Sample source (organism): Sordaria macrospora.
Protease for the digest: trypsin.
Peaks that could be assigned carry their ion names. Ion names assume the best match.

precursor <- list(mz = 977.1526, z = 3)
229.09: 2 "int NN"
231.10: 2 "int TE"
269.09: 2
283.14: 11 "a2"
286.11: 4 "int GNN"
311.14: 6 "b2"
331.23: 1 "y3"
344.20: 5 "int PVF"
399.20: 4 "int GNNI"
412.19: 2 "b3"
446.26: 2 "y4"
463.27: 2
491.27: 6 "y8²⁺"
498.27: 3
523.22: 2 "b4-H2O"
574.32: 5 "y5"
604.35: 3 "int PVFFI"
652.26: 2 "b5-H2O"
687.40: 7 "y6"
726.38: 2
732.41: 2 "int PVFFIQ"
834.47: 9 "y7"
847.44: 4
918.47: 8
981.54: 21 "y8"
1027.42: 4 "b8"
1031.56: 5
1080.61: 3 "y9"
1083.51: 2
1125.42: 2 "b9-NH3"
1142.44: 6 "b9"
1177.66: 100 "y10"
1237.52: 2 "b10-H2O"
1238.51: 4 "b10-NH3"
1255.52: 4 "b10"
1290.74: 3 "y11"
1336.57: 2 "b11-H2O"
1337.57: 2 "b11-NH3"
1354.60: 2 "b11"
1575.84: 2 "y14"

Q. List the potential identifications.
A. FYTEEGNWDLVGNNIPVFFIQDAIK (confidence 99%)

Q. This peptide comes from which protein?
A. Catalase (SMACR_04557, A0A8S8ZIV8), residues 182 to 206.